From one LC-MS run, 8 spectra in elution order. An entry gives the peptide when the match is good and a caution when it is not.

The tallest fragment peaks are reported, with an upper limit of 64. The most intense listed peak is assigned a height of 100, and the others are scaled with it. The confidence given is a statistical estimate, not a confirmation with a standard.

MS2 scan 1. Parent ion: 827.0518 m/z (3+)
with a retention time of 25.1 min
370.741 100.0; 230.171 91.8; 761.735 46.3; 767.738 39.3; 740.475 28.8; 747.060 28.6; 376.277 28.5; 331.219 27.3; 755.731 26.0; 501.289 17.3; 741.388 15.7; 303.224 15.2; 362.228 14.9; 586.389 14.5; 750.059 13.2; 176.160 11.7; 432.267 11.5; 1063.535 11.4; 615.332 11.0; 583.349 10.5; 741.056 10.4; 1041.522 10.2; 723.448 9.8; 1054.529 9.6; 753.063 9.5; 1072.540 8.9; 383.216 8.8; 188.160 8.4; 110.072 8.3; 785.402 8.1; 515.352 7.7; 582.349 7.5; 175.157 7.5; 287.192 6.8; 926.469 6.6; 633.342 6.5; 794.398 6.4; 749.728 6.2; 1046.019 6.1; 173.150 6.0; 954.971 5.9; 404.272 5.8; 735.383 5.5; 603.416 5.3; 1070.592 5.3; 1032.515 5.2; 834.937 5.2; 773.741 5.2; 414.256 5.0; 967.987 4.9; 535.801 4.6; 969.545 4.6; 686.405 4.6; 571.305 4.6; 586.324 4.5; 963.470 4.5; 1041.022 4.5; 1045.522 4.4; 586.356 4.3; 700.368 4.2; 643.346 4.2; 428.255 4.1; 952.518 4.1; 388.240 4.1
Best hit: [TMT6plex]-TTS[Phospho]NVS[Phospho]TNNTTNDHARK[TMT6plex]
Reliability: low
Competing matches: [TMT6plex]-TTS[Phospho]NVST[Phospho]NNTTNDHARK[TMT6plex] (low)
Positional isomers that this scan does not fully resolve.
Protein's organism: Plasmodium falciparum
Peaks accounted for (first sequence): 110.072 imm H, 230.171 cleaved tag, 303.224 a1+, 331.219 b1+, 362.228 y4-NH3++, 370.741 y4++, 376.277 y1+, 404.272 a2+, 414.256 b2-H2O+, 428.255 y5++, 432.267 b2+, 501.289 b3-H3PO4+, 515.352 y2-NH3+, 535.801 y7++, 586.324 y8++, 586.389 y3-NH3+, 603.416 y3+, 615.332 b4-H3PO4+, 643.346 y9++, 700.368 y10++, 723.448 y4-NH3+, 740.475 y4+, 785.402 y12-H3PO4++, 794.398 precursor-H3PO4+++, 834.937 y13-H3PO4++, 952.518 y6-NH3+, 969.545 y6+, 1070.592 y7+

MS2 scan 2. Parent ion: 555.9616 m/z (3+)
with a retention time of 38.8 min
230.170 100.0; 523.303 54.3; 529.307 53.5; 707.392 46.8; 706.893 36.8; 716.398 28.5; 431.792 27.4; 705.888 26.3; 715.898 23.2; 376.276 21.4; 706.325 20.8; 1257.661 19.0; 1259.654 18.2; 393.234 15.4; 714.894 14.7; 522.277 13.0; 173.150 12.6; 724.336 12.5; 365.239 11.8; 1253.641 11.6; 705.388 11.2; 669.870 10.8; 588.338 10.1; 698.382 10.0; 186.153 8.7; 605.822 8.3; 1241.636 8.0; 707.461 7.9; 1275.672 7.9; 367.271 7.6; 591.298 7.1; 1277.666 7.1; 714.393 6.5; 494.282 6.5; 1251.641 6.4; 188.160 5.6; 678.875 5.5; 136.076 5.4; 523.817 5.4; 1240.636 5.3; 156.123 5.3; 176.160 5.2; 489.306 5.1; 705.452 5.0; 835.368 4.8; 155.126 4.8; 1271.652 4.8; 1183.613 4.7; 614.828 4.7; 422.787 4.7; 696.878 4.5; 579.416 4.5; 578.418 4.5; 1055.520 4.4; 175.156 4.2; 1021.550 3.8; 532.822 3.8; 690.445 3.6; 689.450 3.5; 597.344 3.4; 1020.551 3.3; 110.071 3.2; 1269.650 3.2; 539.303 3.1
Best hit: [TMT6plex]-YES[Phospho]DEK[TMT6plex]K[TMT6plex]
Reliability: very high
Monoisotopic mass: 1664.8631 Da; Error: -0.1 ppm; Protein's organism: Plasmodium falciparum; Order not fixed by the main ion series: none
Peaks accounted for: 136.076 imm Y, 230.170 cleaved tag, 365.239 a1+, 367.271 y2++, 376.276 y1+, 393.234 b1+, 422.787 y3-H2O++, 431.792 y3++, 489.306 y4++, 494.282 a2+, 522.277 b2+, 523.303 precursor-H3PO4+++, 523.817 y5-H3PO4++, 588.338 y6-H3PO4++, 591.298 b3-H3PO4+, 706.325 b4-H3PO4+, 835.368 b5-H3PO4+

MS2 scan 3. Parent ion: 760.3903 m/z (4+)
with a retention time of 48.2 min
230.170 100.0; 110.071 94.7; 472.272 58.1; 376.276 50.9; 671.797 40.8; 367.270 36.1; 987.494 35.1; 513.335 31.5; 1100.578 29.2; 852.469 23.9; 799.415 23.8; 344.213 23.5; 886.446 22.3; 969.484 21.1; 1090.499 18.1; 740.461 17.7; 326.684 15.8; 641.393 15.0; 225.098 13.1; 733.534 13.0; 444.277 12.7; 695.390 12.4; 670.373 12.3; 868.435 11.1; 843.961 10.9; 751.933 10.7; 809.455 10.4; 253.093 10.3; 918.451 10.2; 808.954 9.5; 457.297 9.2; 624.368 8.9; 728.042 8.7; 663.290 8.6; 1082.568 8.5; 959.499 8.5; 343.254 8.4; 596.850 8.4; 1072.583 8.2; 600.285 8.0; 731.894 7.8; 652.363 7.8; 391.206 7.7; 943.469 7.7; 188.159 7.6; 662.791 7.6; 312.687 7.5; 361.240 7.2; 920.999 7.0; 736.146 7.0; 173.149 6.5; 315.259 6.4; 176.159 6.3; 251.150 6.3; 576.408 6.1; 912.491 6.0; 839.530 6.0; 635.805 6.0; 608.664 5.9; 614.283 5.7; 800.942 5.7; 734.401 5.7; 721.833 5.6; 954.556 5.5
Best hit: [TMT6plex]-NQPTESTLHSNLS[Phospho]QTNEDK[TMT6plex]K[TMT6plex]
Reliability: high
Competing matches: [TMT6plex]-NQPTESTLHSNLSQT[Phospho]NEDK[TMT6plex]K[TMT6plex] (very low)
Positional isomers that this scan does not fully resolve.
Monoisotopic mass: 3037.5326 Da; Error: -0.2 ppm; Protein's organism: Plasmodium falciparum; Order not fixed by the main ion series: P3-T4, H9-Q14, T15-D18
Peaks accounted for (first sequence): 110.071 imm H, 225.098 int HS, 230.170 cleaved tag, 251.150 int LH, 344.213 b1+, 367.270 y2++, 376.276 y1+, 444.277 a2+, 472.272 b2+, 596.850 y6++, 652.363 b4-H2O+, 670.373 b4+, 695.390 y8-H3PO4++, 733.534 y2+, 751.933 y9-H3PO4++, 799.415 b5+, 808.954 y10-H3PO4++, 809.455 y10-H3PO4++ M+1, 852.469 y11-H3PO4++, 868.435 b6-H2O+, 886.446 b6+, 920.999 y12-H3PO4++, 959.499 a7+, 969.484 b7-H2O+, 987.494 b7+, 1072.583 a8+, 1082.568 b8-H2O+, 1100.578 b8+

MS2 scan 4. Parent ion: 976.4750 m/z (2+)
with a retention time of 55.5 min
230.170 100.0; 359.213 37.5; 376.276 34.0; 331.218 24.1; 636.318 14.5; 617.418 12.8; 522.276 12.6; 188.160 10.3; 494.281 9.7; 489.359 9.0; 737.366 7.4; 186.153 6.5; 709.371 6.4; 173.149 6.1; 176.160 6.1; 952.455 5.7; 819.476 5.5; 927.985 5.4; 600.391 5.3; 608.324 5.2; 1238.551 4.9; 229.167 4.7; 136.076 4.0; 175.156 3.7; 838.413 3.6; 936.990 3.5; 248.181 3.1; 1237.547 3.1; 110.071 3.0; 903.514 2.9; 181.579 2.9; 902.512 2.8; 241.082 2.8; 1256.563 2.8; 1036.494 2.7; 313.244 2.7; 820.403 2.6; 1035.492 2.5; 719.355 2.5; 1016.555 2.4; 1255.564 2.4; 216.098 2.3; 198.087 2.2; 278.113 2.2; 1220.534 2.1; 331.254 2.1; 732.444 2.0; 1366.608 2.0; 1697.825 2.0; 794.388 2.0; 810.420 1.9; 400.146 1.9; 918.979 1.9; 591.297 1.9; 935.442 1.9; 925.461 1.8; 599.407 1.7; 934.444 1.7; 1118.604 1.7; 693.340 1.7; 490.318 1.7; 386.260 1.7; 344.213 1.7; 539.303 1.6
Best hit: [TMT6plex]-EYNTTNT[Phospho]SDQLK[TMT6plex]
Reliability: high
Monoisotopic mass: 1950.9341 Da; Error: +0.7 ppm; Protein's organism: Plasmodium falciparum; Order not fixed by the main ion series: none
Peaks accounted for: 136.076 imm Y, 198.087 int NT-H2O, 216.098 int NT, 230.170 cleaved tag, 278.113 int YN, 331.218 a1+, 359.213 b1+, 376.276 y1+, 489.359 y2+, 494.281 a2+, 522.276 b2+, 599.407 y3-H2O+, 600.391 y3-NH3+, 608.324 a3+, 617.418 y3+, 636.318 b3+, 709.371 a4+, 719.355 b4-H2O+, 732.444 y4+, 737.366 b4+, 810.420 a5+, 819.476 y5+, 820.403 b5-H2O+, 838.413 b5+, 902.512 y6-H3PO4+, 903.514 y6-H3PO4+ M+1, 934.444 b6-H2O+, 935.442 b6-H2O+ M+1, 952.455 b6+, 1016.555 y7-H3PO4+, 1035.492 b7-H3PO4+, 1036.494 b7-H3PO4+ M+1, 1237.547 b9-H3PO4+

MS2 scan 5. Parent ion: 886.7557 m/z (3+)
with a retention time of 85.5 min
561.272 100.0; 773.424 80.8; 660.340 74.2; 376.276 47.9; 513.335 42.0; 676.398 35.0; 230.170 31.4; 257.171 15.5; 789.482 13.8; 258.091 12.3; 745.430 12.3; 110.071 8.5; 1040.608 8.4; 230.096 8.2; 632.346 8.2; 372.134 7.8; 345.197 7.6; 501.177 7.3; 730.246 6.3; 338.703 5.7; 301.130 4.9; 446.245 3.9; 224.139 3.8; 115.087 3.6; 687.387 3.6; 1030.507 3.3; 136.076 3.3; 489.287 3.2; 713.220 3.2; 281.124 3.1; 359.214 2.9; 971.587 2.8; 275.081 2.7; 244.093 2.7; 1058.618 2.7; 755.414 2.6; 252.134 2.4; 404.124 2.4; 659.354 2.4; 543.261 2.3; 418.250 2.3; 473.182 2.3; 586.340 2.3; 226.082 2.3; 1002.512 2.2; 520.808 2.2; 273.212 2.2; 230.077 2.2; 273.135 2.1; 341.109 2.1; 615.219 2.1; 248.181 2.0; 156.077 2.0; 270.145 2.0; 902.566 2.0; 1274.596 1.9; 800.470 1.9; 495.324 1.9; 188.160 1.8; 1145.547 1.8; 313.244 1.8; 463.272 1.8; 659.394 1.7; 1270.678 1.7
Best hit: [TMT6plex]-DTDVLPC[Carbamidomethyl]NENDSS[Phospho]IIYHK[TMT6plex]
Reliability: low
Competing matches: [TMT6plex]-DTDVLPC[Carbamidomethyl]NENDS[Phospho]SIIYHK[TMT6plex] (low)
Positional isomers that this scan does not fully resolve.
Protein's organism: Plasmodium falciparum
Peaks accounted for (first sequence): 110.071 imm H, 136.076 imm Y, 226.082 int NE-H2O, 230.077 int ND, 230.096 int PC[Carbamidomethyl]-CO, 230.170 cleaved tag, 244.093 int NE, 257.171 y2++, 258.091 int PC[Carbamidomethyl], 273.135 int YH-CO, 275.081 int C[Carbamidomethyl]N, 301.130 int YH, 338.703 y3++, 345.197 b1+, 372.134 int PC[Carbamidomethyl]N, 376.276 y1+, 404.124 int C[Carbamidomethyl]NE, 418.250 a2+, 446.245 b2+, 495.324 y2-H2O+, 501.177 int PC[Carbamidomethyl]NE, 513.335 y2+, 543.261 b3-H2O+, 561.272 b3+, 615.219 int PC[Carbamidomethyl]NEN, 632.346 a4+, 660.340 b4+, 676.398 y3+, 730.246 int PC[Carbamidomethyl]NEND, 745.430 a5+, 755.414 b5-H2O+, 773.424 b5+, 789.482 y4+, 902.566 y5+, 971.587 y6-H3PO4+, 1002.512 a7+, 1030.507 b7+, 1058.618 y7-H3PO4+

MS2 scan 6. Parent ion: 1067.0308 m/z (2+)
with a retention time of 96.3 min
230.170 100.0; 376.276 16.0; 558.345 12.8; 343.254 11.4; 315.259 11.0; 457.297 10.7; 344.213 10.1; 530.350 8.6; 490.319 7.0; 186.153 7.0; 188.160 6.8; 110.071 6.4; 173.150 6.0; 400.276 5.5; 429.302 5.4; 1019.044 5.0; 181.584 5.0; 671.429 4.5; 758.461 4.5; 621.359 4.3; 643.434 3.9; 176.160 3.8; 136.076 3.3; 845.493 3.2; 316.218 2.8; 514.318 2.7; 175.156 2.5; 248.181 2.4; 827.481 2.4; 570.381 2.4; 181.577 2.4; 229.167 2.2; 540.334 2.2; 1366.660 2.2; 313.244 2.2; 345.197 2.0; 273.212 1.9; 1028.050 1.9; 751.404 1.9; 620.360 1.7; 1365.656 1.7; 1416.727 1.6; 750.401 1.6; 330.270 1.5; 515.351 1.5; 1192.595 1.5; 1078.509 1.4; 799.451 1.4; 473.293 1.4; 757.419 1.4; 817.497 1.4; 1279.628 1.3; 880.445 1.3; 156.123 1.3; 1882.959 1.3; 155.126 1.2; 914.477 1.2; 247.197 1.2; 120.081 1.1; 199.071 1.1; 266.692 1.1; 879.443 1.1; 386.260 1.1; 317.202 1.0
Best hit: [TMT6plex]-LGGTISSIS[Phospho]EEEMNK[TMT6plex]
Reliability: high
Competing matches: [TMT6plex]-LGGTISS[Phospho]ISEEEMNK[TMT6plex] (very low)
Positional isomers that this scan does not fully resolve.
Monoisotopic mass: 2132.0478 Da; Error: -0.4 ppm; Protein's organism: Plasmodium falciparum; Order not fixed by the main ion series: I8-E10
Peaks accounted for (first sequence): 230.170 cleaved tag, 315.259 a1+, 343.254 b1+, 376.276 y1+, 400.276 b2+, 429.302 a3+, 457.297 b3+, 473.293 y2-NH3+, 490.319 y2+, 530.350 a4+, 540.334 b4-H2O+, 558.345 b4+, 621.359 y3+, 643.434 a5+, 671.429 b5+, 750.401 y4+, 758.461 b6+, 817.497 a7+, 827.481 b7-H2O+, 845.493 b7+, 879.443 y5+, 1365.656 b11-H2O+, 1366.660 b11-H2O+ M+1

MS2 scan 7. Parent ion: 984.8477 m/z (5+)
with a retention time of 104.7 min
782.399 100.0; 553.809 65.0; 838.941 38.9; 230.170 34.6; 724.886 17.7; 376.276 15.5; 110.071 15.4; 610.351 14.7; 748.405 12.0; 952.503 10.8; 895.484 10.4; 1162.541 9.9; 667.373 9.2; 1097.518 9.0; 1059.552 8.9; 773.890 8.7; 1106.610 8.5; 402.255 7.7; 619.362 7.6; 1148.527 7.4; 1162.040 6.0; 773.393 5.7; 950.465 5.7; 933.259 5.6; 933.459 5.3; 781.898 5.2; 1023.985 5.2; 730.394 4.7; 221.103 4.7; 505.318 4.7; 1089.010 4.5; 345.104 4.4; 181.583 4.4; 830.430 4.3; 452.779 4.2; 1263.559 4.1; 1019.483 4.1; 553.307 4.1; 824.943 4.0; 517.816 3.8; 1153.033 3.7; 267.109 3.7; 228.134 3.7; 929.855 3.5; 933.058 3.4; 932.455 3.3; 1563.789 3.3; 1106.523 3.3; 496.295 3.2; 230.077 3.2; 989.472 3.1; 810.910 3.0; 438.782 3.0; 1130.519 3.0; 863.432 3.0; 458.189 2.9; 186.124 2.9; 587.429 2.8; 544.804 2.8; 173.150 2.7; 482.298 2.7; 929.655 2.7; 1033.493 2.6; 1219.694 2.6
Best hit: [TMT6plex]-K[TMT6plex]SETSDINDDLINVDM[Oxidation]HEFS[Phospho]NNEK[TMT6plex]DES[Phospho]SDENEK[TMT6plex]
Reliability: high
Competing matches: [TMT6plex]-K[TMT6plex]SETSDINDDLINVDM[Oxidation]HEFS[Phospho]NNEK[TMT6plex]DESS[Phospho]DENEK[TMT6plex] (very low)
Positional isomers that this scan does not fully resolve.
Monoisotopic mass: 4919.2028 Da; Error: -0.1 ppm; Protein's organism: Plasmodium falciparum; Order not fixed by the main ion series: S2-E3, V14-D15, M16-S27
Peaks accounted for (first sequence): 110.071 imm H, 228.134 int IN, 230.077 int ND, 230.170 cleaved tag, 267.109 int HE, 345.104 int NDD, 376.276 y1+, 402.255 b3++, 452.779 b4++, 458.189 int DIND, 496.295 b5++, 505.318 y2+, 544.804 b6-H2O++, 553.809 b6++, 587.429 b1+, 610.351 b7++, 619.362 y3+, 667.373 b8++, 724.886 b9++, 730.394 y4-H2O+, 748.405 y4+, 773.393 b10-H2O++, 773.890 b10-NH3++, 782.399 b10++, 810.910 y10-H3PO4++, 830.430 b11-NH3++, 838.941 b11++, 863.432 y5+, 895.484 b12++, 932.455 y6-H2O+, 950.465 y6+, 952.503 b13++, 989.472 y13-H3PO4++, 1019.483 y7-H3PO4+, 1059.552 b15++, 1106.610 b6+, 1148.527 y8-H3PO4+, 1219.694 b7+, 1263.559 y9-H3PO4+, 1563.789 b10+

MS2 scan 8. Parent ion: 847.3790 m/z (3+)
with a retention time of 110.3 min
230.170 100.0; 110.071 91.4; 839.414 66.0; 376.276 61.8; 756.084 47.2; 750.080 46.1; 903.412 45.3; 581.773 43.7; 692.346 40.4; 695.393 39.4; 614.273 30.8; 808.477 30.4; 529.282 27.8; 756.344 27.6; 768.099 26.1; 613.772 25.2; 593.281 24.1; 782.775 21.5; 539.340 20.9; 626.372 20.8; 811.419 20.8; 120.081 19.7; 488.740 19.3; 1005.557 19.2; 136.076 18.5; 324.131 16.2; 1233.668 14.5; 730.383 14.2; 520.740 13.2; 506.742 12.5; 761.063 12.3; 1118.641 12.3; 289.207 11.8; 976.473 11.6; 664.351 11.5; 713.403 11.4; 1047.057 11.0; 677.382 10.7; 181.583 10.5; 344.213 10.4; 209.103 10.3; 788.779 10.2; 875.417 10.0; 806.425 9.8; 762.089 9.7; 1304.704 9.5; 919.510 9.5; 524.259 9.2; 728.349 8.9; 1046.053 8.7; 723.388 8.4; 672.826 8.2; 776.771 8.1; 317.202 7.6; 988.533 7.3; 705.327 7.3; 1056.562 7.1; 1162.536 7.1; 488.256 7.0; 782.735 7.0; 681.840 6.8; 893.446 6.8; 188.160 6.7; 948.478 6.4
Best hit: [TMT6plex]-SM[Oxidation]EYFHADIS[Phospho]QIS[Phospho]SYK[TMT6plex]
Reliability: high
Monoisotopic mass: 2539.1149 Da; Error: +0.1 ppm; Protein's organism: Plasmodium falciparum; Order not fixed by the main ion series: M2-E3, A7-D8, I9-S13
Peaks accounted for: 110.071 imm H, 120.081 imm F, 136.076 imm Y, 230.170 cleaved tag, 289.207 a1+, 317.202 b1+, 324.131 int HAD, 376.276 y1+, 520.740 b6++, 529.282 b3-CH4SO+, 539.340 y2+, 593.281 b3+, 613.772 b8++, 614.273 b8++ M+1, 626.372 y3+, 692.346 b4-CH4SO+, 695.393 y4-H3PO4+, 728.349 a4+, 756.344 b4+, 808.477 y5-H3PO4+, 839.414 b5-CH4SO+, 875.417 a5+, 903.412 b5+, 976.473 b6-CH4SO+, 1162.536 b8-CH4SO+

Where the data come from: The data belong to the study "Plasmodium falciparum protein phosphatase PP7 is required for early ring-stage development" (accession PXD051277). Taxon: Plasmodium falciparum 3D7. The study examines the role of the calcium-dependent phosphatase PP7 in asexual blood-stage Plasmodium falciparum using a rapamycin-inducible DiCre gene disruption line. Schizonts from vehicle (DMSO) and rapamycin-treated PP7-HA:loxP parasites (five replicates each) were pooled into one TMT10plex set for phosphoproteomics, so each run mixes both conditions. Digest: trypsin. Note that the data were acquired on Orbitrap Eclipse with HCD fragmentation.